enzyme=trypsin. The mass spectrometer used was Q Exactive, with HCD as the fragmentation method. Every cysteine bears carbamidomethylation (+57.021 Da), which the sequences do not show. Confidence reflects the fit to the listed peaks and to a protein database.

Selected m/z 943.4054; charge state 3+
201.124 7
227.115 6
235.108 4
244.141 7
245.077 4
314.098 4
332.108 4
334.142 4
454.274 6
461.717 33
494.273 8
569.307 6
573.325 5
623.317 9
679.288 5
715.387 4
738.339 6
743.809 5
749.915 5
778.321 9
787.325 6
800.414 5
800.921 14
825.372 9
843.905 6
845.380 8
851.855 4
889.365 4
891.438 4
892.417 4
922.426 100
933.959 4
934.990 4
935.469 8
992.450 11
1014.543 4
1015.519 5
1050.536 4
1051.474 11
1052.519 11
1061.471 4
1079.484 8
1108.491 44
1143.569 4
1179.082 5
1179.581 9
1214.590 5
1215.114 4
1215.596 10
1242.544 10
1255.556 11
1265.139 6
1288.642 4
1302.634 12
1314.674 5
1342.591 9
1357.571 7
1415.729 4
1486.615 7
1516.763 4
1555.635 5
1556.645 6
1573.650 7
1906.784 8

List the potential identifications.
SRPIDM(+15.99)EFSYDESFGEPSDEGYVR
Confidence: near certain

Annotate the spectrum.
y8: 922.426
y10: 1108.491
y8^2: 461.717
b8: 992.450
y9: 1051.474
y11: 1255.556
b10: 1242.544
b13-H2O^2: 778.321
y5: 623.317
y12: 1342.591
y7: 825.372
b7: 845.380
b9: 1079.484
y4: 494.273
b16: 1906.784
b2: 244.141
b13: 1573.650
b11: 1357.571
b12: 1486.615
b13^2: 787.325
b13-H2O+i: 1556.645
b5: 569.307
y6: 738.339
b2-NH3: 227.115
b4: 454.274
b11^2: 679.288
b13-H2O: 1555.635
b12^2: 743.809
DES-H2O internal: 314.098
DE internal: 245.077
FS internal: 235.108
b9-H2O: 1061.471
b15^2: 889.365
FGE internal: 334.142
b14-H2O^2: 851.855
DES internal: 332.108

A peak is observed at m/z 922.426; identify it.
Ion: y8. m/z: 922.426. Corresponds to the last 8 residues (PSDEGYVR), charge 1+.

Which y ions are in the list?
y4, y5, y6, y7, y8, y9, y10, y11 and y12.

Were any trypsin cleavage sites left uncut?
No site was missed.